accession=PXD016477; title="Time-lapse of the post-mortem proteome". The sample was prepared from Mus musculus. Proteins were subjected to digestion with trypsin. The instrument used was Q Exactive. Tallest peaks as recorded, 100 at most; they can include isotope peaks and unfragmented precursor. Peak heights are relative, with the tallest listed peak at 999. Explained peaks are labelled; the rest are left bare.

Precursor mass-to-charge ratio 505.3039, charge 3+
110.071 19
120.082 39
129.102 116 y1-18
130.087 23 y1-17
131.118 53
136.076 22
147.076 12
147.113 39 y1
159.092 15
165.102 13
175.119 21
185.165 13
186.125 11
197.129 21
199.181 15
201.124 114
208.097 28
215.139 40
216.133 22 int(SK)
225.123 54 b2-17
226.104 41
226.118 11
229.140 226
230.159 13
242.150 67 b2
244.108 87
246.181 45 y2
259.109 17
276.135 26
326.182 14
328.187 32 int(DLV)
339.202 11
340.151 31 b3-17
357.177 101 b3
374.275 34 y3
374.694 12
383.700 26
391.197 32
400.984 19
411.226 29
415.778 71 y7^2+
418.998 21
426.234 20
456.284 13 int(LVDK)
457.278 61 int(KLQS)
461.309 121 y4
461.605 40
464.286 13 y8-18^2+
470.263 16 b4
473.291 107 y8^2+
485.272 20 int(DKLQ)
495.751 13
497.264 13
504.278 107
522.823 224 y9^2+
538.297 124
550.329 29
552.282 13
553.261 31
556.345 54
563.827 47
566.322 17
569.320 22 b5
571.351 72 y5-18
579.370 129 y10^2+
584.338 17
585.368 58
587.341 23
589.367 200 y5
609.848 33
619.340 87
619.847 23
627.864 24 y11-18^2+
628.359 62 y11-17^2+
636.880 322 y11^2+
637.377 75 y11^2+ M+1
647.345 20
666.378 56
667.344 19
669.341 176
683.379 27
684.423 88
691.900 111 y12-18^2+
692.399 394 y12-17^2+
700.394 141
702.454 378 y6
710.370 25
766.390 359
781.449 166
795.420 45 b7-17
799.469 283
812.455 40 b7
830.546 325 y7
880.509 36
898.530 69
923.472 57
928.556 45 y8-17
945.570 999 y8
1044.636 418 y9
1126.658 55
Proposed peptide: LQDLVDKLQSKVK
Posterior probability: 99%
Modifications: none | Calculated monoisotopic mass: 1512.8875 Da | Precursor error: +1.5 ppm | Matched intensity: 59% | Bond coverage: 11 of 12 | From protein: Myosin-1 (Myh1, Q5SX40) | Order not shown by the fragments: L1-Q2